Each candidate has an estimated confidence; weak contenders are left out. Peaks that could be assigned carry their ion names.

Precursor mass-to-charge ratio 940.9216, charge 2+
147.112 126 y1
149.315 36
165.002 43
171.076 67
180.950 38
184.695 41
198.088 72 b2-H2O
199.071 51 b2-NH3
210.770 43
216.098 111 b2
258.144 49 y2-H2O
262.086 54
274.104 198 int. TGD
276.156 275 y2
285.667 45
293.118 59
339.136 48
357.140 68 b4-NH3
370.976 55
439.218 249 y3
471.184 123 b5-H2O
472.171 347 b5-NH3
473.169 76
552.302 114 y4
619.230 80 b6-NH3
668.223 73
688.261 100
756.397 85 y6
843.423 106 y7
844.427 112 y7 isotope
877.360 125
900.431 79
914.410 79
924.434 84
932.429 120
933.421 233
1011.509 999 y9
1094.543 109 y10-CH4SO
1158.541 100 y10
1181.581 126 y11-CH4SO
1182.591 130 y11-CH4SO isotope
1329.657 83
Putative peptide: QSTGDFSM(ox)PASGFLYEK (firm)
Elemental formula: C83H121N19O29S | Calculated monoisotopic mass: 1879.8298 Da | Backbone bonds with an ion: 9 of 16 | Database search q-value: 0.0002 | Source protein: Putative PmbA-related protein (Q9AG91) | Position in protein: 95-111 | Observed mass: 1879.829 Da

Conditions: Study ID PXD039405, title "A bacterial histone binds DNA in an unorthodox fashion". The sample: organism: Bdellovibrio bacteriovorus; material: cells; extract: whole cell extract; method: Q Exactive, HCD, 120 min gradient. Proteolysis: trypsin. Ion dissociation was performed by HCD.